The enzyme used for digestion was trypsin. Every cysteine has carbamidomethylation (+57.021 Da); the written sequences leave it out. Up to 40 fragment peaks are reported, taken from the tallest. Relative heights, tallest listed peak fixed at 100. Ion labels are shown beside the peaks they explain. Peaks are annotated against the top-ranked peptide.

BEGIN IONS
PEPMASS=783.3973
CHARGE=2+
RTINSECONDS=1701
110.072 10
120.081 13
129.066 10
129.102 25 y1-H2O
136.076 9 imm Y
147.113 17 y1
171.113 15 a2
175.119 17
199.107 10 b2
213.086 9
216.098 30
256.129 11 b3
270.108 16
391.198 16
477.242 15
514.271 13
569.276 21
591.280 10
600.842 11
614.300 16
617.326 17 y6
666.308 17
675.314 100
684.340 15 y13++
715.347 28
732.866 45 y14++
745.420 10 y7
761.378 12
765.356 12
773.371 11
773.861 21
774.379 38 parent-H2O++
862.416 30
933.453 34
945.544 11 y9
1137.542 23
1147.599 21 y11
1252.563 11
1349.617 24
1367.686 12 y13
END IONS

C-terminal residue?
K (lysine).

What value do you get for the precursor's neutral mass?
1564.780 Da. Working: subtract the proton mass 1.00728 from the m/z, then multiply by 2.

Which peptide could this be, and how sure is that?
TPGYSDSLKGADNLK (high)

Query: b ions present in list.
b2 and b3.

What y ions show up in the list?
y1, y6, y7, y9, y11, y13 and y14.

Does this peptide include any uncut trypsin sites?
Missed after K9; count 1.

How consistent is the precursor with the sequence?
m/z (calc) = 783.3939; error = +4.3 ppm.